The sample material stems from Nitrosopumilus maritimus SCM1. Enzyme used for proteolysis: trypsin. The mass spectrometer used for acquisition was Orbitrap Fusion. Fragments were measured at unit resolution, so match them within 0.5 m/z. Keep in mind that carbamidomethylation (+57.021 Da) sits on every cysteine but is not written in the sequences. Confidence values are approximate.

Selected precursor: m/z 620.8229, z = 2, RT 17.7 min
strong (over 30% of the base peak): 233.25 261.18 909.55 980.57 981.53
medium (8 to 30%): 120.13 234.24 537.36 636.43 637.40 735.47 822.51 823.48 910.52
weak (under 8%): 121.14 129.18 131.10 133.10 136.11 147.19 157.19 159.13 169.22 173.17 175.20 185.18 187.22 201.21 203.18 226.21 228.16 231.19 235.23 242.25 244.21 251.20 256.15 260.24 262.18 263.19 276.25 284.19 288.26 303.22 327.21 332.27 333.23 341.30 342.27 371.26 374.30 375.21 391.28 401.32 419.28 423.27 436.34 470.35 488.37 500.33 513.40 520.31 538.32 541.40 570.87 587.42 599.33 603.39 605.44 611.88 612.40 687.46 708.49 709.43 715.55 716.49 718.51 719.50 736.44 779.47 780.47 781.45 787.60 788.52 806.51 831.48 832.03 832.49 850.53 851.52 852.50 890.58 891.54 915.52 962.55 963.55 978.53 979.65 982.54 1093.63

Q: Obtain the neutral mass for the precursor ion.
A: Computed: 1239.631 Da. Method: (m/z − 1.00728) × 2.

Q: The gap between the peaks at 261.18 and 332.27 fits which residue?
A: For a gap of 71.09, the match is alanine (A), with residue mass 71.04.

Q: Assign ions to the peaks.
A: 157.19 = y1-H2O, 175.20 = y1, 233.25 = a2, 261.18 = b2, 276.25 = y2, 332.27 = b3, 401.32 = b4-H2O, 436.34 = y3, 488.37 = b5-H2O, 537.36 = y4, 538.32 = y4 isotope, 587.42 = b6-H2O, 605.44 = b6, 636.43 = y5, 637.40 = y5 isotope, 735.47 = y6, 736.44 = y6 isotope, 787.60 = b8-H2O, 822.51 = y7, 823.48 = y7 isotope, 909.55 = y8, 910.52 = y8 isotope, 962.55 = y9-H2O, 980.57 = y9, 981.53 = y9 isotope, 1093.63 = y10

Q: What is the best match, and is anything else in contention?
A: FIASSVVTCTR
Reliability: 99%